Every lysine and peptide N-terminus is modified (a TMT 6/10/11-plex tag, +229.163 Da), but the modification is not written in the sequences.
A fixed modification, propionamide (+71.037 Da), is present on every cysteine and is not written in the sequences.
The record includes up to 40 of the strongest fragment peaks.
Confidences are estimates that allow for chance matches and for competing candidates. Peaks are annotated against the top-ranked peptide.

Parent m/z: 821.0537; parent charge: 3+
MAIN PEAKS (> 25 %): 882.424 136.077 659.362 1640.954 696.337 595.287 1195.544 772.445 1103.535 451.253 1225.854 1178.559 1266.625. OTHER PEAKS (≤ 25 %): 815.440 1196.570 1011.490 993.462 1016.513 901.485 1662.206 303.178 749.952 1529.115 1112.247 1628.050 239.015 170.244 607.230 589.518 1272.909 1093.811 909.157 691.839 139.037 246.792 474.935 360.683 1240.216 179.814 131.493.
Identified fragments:
882.424	y(6)
136.077	imm Y
659.362	b(4)
696.337	y(5)
595.287	y(4)
1195.544	y(9)
772.445	b(5)
1103.535	b(8)
1266.625	b(9)
993.462	y(7)-NH3
1016.513	b(7)
901.485	b(6)
303.178	y(2)
Proposed sequence: TVNDLEDSYGQQWTYEQR
Confidence: very high, 99%
Modified residues: only the fixed ones | Elemental formula: C104[13C]4H158N27[15N]O38 | Error: -0.1 ppm | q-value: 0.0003 | Protein's organism: Mus musculus

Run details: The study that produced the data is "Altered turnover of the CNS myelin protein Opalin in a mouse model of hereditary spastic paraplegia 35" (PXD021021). This sample is of Mus musculus origin. Protease: trypsin. The instrument in this experiment was LTQ Orbitrap Velos. Where isotope peaks gave a fragment's charge, it was converted to its singly charged m/z.